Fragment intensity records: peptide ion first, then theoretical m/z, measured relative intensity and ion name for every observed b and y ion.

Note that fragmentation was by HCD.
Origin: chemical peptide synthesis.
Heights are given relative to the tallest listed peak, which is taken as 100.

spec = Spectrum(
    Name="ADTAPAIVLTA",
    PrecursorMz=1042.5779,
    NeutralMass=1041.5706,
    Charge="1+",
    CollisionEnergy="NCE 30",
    msms={288.12: (39, "b3"), 359.16: (62, "b4"), 456.21: (25, "b5"), 527.25: (100, "b6"), 640.33: (83, "b7"), 684.43: (29, "y7"), 739.40: (74, "b8")}
)

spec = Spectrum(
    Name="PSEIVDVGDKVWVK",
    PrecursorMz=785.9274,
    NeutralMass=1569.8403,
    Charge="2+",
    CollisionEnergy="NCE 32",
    msms={147.11: (49, "y1"), 185.09: (38, "b2"), 246.18: (21, "y2"), 314.13: (100, "b3"), 427.22: (72, "b4"), 432.26: (29, "y3"), 526.29: (14, "b5"), 531.33: (8, "y4"), 641.31: (32, "b6"), 659.42: (13, "y5"), 693.89: (9, "y12^2+"), 737.40: (12, "y13^2+"), 740.38: (9, "b7"), 831.47: (36, "y7"), 930.54: (37, "y8"), 1045.57: (54, "y9"), 1139.59: (10, "b11"), 1144.64: (49, "y10"), 1257.72: (12, "y11"), 1325.67: (8, "b12"), 1386.76: (7, "y12"), 1424.74: (6, "b13")}
)

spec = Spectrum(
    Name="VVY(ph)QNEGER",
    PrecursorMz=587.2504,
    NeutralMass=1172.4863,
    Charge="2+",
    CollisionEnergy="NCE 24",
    msms={175.12: (5, "y1"), 199.14: (43, "b2"), 304.16: (1, "y2"), 361.18: (11, "y3"), 442.17: (16, "b3"), 488.18: (6, "y7^2+"), 490.23: (5, "y4"), 537.72: (41, "y8^2+"), 570.23: (7, "b4"), 604.27: (15, "y5"), 684.28: (2, "b5"), 732.33: (17, "y6"), 813.32: (3, "b6"), 975.36: (100, "y7"), 999.38: (1, "b8"), 1074.43: (5, "y8")}
)

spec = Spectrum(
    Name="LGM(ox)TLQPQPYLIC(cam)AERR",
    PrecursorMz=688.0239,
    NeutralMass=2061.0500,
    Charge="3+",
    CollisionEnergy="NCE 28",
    msms={171.11: (3, "b2"), 175.12: (6, "y1"), 318.15: (6, "b3"), 331.22: (2, "y2"), 419.20: (4, "b4"), 532.28: (3, "b5"), 589.31: (6, "y9^2+"), 653.34: (3, "y10^2+"), 660.34: (5, "b6"), 701.87: (100, "y11^2+"), 757.39: (26, "b7"), 765.90: (38, "y12^2+"), 822.44: (23, "y13^2+"), 872.96: (31, "y14^2+"), 917.50: (1, "y7"), 946.48: (2, "y15^2+"), 974.99: (6, "y16^2+"), 1177.61: (1, "y9")}
)

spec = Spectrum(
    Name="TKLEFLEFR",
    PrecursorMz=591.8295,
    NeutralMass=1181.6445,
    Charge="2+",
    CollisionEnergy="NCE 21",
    msms={175.12: (2, "y1"), 230.15: (62, "b2"), 322.19: (19, "y2"), 343.23: (19, "b3"), 451.23: (9, "y3"), 472.28: (12, "b4"), 541.31: (11, "y8^2+"), 564.31: (13, "y4"), 619.34: (6, "b5"), 711.38: (24, "y5"), 732.43: (5, "b6"), 840.43: (39, "y6"), 861.47: (13, "b7"), 953.51: (100, "y7"), 1008.54: (2, "b8")}
)

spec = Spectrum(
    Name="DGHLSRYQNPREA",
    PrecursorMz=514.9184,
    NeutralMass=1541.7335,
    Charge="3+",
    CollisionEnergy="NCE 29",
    msms={310.11: (37, "b3"), 423.20: (11, "b4"), 472.25: (11, "y4"), 479.23: (5, "b8^2+"), 517.26: (5, "y8^2+"), 536.25: (5, "b9^2+"), 560.78: (68, "y9^2+"), 586.29: (5, "y5"), 617.32: (100, "y10^2+"), 685.85: (5, "y11^2+")}
)

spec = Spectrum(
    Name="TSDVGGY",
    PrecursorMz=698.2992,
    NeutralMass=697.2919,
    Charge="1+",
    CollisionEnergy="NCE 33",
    msms={182.08: (12, "y1"), 189.09: (10, "b2"), 239.10: (13, "y2"), 296.12: (12, "y3"), 304.11: (100, "b3"), 395.19: (7, "y4"), 403.18: (7, "b4"), 460.20: (3, "b5"), 517.23: (3, "b6")}
)

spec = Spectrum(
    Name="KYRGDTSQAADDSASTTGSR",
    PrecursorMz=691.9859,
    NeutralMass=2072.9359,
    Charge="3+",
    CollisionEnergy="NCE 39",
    msms={175.12: (21, "y1"), 262.15: (4, "y2"), 310.66: (5, "b5^2+"), 319.17: (17, "y3"), 361.19: (5, "b6^2+"), 404.70: (19, "b7^2+"), 420.22: (29, "y4"), 448.27: (4, "b3"), 468.73: (29, "b8^2+"), 504.25: (31, "b9^2+"), 521.27: (35, "y5"), 539.77: (5, "b10^2+"), 597.28: (6, "b11^2+"), 608.30: (100, "y6"), 620.32: (23, "b5"), 654.79: (6, "b12^2+"), 679.34: (66, "y7"), 698.31: (4, "b13^2+"), 721.36: (7, "b6"), 766.37: (92, "y8"), 808.39: (19, "b7"), 881.40: (64, "y9"), 936.45: (22, "b8"), 973.43: (3, "y19^2+"), 996.42: (73, "y10"), 1007.49: (13, "b9"), 1067.46: (43, "y11"), 1078.53: (5, "b10"), 1138.50: (23, "y12"), 1193.55: (4, "b11"), 1308.58: (3, "b12")}
)